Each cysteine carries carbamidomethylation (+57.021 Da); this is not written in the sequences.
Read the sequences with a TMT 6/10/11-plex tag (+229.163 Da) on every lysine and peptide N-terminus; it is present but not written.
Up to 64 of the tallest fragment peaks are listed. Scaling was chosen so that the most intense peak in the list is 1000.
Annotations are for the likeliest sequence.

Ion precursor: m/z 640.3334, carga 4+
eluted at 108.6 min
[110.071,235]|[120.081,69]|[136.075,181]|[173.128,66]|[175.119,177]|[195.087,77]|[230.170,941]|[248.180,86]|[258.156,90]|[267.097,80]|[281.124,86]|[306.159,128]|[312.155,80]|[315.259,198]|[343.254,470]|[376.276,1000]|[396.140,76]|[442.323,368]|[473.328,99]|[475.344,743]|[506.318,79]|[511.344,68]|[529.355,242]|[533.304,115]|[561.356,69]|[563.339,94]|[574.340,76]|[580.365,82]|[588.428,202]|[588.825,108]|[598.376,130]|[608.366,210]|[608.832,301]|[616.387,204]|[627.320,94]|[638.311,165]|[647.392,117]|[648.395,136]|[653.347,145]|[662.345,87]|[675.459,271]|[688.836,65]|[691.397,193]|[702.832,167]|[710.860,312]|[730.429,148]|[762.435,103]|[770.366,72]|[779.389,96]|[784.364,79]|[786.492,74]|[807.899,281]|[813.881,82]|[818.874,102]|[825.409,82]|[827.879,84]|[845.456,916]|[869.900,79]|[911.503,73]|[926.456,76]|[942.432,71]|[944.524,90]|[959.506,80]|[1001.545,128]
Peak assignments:
ion	m/z
y1 +K	376.276
y2 +V	475.344
y3 +L	588.428
y4 +S	675.459
y9++	653.347
y10++ +D	710.860
y11++ +H	779.389
y12++ +G	807.899
b1 +I	343.254
b2 +V	442.323
b3 +S	529.355
b4 +S	616.387
b5 +N	730.429
b6 +D	845.456
b7 +V	944.524
b8 +G	1001.545
b10++ +HD	627.320
b11++ +E(na)	702.832
b12++ +Y	784.364
b13++ +S	827.879
b15++ +TQ	942.432
y5-NH3	786.492
b3-H2O	511.344
b4-H2O	598.376
b13-H2O++	818.874
a1	315.259
internal GH	195.087
immonium H	110.071
immonium Y	136.075
tag ion	230.170
Top hit: IVSSNDVGHDEYSTQSLVK plus a sodium ion in place of a proton (+21.982 Da), site not determined (very likely)
Measured neutral mass: 2557.304 Da

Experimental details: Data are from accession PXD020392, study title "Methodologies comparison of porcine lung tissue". Organism of origin: Sus scrofa domesticus. Enzyme used for proteolysis: trypsin. Fragmentation: HCD; instrument: Orbitrap Fusion Lumos.